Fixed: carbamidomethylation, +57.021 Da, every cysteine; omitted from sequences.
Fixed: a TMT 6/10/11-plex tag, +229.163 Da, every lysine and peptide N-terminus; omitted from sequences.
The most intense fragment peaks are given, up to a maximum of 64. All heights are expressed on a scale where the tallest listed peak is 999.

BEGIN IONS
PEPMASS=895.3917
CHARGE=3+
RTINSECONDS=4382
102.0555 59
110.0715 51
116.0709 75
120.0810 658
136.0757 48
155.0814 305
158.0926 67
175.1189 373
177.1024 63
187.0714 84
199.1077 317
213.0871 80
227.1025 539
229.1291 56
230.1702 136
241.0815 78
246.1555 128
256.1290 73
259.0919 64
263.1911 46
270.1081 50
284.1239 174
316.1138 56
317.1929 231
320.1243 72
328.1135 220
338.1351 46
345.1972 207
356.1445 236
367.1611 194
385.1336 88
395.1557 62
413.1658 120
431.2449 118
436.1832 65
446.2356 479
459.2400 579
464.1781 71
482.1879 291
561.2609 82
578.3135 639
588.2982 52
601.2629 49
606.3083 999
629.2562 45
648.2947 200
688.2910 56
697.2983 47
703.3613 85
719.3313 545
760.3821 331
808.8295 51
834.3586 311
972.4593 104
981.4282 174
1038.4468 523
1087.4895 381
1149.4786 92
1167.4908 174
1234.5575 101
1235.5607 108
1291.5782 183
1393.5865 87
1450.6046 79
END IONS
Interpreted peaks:
175.1189  y1
246.1555  y2
317.1929  y3
446.2356  y4
561.2609  y5
648.2947  y6
719.3313  y7
834.3586  y8
981.4282  y9
1038.4468  y10
1167.4908  y11
1393.5865  y13
697.2983  y13 2+
1450.6046  y14
345.1972  b1
459.2400  b2
606.3083  b3
703.3613  b4
760.3821  b5
972.4593  b7
1087.4895  b8
1234.5575  b9
1291.5782  b10
158.0926  y1-NH3
229.1291  y2-NH3
1149.4786  y11-H2O
688.2910  y13-H2O 2+
588.2982  b3-H2O
431.2449  a2
578.3135  a3
155.0814  int(PG)
187.0714  int(EG)
199.1077  int(PE-CO)
213.0871  int(PD)
227.1025  int(PE)
241.0815  int(EE-H2O)
259.0919  int(EE)
270.1081  int(GPD)
284.1239  int(GPE)
316.1138  int(EEG)
320.1243  int(DFG)
328.1135  int(PDD)
338.1351  int(PEE-H2O)
356.1445  int(PEE)
367.1611  int(PGPD)
385.1336  int(GPDD)
413.1658  int(GPEE)
482.1879  int(PGPDD)
629.2562  int(PGPDDF)
102.0555  imm(E)
120.0810  imm(F)
230.1702  tag ion
1235.5607  b9 M+1
Plausible peptides:
* DNFPGPDDFGPEEGFDASDEAAR - 99%
Monoisotopic mass: 2683.1513 Da
Precursor mass error: +0.7 ppm
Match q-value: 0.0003
Source protein: pre-mRNA 3' end processing protein WDR33 (Wdr33, Q8K4P0)
Residues whose order the peaks leave open: P6-D7, P11-E12

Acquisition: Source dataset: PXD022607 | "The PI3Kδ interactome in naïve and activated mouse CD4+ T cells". Sample organism: Mus musculus. The sample: material: CD4+ T cell blasts; extract: streptavidin affinity purification; mixed: p110δ-AviTag vs control pull-down, unstimulated vs TCR-stimulated. Cleaved with trypsin. Recorded with HCD fragmentation (instrument: Q Exactive Plus).